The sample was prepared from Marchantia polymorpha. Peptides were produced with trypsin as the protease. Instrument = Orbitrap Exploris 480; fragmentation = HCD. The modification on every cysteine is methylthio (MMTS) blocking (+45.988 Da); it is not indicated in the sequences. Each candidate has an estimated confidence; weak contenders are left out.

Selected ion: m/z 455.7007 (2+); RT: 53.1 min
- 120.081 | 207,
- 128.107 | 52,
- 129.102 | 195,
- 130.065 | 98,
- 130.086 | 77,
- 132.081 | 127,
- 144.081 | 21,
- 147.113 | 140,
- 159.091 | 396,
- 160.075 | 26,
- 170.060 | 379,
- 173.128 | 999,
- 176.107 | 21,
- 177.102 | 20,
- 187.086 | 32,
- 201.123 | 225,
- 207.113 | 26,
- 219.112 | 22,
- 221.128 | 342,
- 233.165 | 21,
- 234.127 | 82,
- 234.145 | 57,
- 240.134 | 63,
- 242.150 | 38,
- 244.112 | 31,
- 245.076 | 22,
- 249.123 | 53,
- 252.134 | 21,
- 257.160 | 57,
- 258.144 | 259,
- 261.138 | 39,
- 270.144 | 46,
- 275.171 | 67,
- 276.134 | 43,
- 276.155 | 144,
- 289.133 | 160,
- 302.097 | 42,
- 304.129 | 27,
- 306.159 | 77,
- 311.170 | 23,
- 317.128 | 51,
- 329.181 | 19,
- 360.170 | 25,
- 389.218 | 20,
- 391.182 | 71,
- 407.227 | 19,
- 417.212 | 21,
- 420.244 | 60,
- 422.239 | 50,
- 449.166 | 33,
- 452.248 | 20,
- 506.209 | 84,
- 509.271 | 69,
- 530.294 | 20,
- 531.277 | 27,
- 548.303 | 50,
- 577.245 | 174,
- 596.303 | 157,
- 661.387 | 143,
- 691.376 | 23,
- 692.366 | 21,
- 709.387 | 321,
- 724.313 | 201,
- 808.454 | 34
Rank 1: WFADDEK
Chance of being right: 99%
Formula: C42H55N9O14; Backbone bonds with an ion: 6 of 6; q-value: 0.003; Source protein: Putative rRNA methyltransferase (AXG93_1774s1070, A0A176W1Q6); Location: 697-703; Taxon: Marchantia polymorpha; Stretches of unproven order: none
Peak annotations: 120.081 immonium F, 129.102 y1-18, 130.086 y1-17, 147.113 y1, 159.091 immonium W, 258.144 y2-18, 276.155 y2, 302.097 int. ADD, 306.159 a2, 391.182 y3, 449.166 int. FADD, 506.209 y4, 577.245 y5, 724.313 y6